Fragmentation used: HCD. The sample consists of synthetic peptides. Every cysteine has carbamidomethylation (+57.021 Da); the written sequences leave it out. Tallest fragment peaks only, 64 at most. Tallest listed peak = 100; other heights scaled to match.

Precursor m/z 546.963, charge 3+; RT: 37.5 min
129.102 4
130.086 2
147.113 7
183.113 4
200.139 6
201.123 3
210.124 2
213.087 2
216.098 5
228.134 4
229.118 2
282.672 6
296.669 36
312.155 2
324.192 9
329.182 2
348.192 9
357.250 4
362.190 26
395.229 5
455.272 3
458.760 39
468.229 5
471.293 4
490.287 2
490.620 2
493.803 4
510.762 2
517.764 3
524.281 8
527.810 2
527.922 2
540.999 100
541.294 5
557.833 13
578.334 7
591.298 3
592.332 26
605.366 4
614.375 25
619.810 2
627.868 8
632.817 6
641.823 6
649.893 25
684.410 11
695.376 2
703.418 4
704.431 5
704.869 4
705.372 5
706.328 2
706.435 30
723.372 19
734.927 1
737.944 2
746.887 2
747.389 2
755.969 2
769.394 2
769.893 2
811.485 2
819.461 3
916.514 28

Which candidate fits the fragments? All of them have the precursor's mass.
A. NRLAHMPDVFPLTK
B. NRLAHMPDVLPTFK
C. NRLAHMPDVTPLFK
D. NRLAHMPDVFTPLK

D, that is, NRLAHMPDVFTPLK. Matched b and y ions by option: 16 for A, 16 for B, 15 for C and 18 for D.

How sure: 98%
Labelled peaks:
mz,ion
129.102,y1-H2O
130.086,y1-NH3
147.113,y1
213.087,int PD
296.669,b5^2
312.155,int PDV
348.192,int VFT
357.250,y3
362.190,b6^2
455.272,b4
458.760,y8^2
468.229,b8^2
517.764,b9^2
524.281,y9^2
541.294,precursor-NH3^3
591.298,b10^2
592.332,b5
605.366,y5
619.810,y11-NH3^2
632.817,b11-H2O^2
641.823,b11^2
695.376,a6
704.431,y6
723.372,b6
746.887,b13^2
747.389,b13^2 M+1
819.461,y7
916.514,y8